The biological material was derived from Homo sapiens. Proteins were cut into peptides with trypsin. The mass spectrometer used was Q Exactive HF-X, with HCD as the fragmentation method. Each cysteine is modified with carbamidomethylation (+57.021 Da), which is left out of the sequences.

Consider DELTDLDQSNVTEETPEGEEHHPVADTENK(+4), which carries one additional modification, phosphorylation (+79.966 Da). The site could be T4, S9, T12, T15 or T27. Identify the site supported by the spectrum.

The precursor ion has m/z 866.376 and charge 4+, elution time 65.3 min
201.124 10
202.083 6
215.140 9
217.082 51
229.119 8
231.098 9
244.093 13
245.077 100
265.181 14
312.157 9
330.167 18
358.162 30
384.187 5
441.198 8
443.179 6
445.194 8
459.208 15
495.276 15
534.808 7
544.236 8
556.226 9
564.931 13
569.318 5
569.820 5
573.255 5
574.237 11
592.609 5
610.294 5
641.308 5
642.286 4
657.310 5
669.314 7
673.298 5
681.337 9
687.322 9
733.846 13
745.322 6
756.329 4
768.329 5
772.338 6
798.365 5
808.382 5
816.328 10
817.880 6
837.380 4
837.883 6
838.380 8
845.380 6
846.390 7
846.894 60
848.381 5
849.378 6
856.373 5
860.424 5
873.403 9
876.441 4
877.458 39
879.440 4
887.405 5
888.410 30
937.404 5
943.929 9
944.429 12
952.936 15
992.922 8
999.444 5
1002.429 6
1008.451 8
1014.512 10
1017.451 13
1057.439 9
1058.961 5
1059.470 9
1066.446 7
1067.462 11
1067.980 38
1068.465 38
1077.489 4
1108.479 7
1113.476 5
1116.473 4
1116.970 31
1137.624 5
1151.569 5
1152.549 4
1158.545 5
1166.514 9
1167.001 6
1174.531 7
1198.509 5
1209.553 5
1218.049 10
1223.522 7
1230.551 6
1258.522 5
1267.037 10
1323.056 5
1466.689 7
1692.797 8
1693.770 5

Site: T15. Peptide: DELTDLDQSNVTEET(ph)PEGEEHHPVADTENK(+4). It is T15, and not T12, that fits y16^2+ at 937.404 and y18^2+ at 1066.446. What is seen for y19^2+ at 1116.970, y20^2+ at 1166.514 and y21^2+ at 1223.522 fits T15 and does not fit S9. Modification at T15 explains b4 at 459.208, b5 at 574.237 and y19^2+ at 1116.970; modification at T4 does not.

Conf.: 0.99
Matched peaks:
265.181 → y2
495.276 → y4
610.294 → y5
681.337 → y6
877.458 → y8
1014.512 → y9
1151.569 → y10
1466.689 → y13
733.846 → y13^2+
798.365 → y14^2+
1692.797 → y15
846.894 → y15^2+
564.931 → y15^3+
937.404 → y16^2+
1066.446 → y18^2+
1116.970 → y19^2+
1166.514 → y20^2+
1223.522 → y21^2+
1267.037 → y22^2+
1116.473 → y29^3+
245.077 → b2
358.162 → b3
459.208 → b4
574.237 → b5
687.322 → b6
1017.451 → b9
1230.551 → b11
860.424 → y8-17
837.883 → y15-18^2+
838.380 → y15-17^2+
888.410 → y16-98^2+
952.936 → y17-98^2+
992.922 → y17-18^2+
1057.439 → y18-18^2+
1067.980 → y19-98^2+
1174.531 → y21-98^2+
1218.049 → y22-98^2+
1258.522 → y22-17^2+
441.198 → b4-18
556.226 → b5-18
669.314 → b6-18
1113.476 → b10-18
217.082 → a2
330.167 → a3
201.124 → internal VT
202.083 → internal SN
215.140 → internal LT
229.119 → internal DL
231.098 → internal TE
244.093 → internal DQ
445.194 → internal TDLD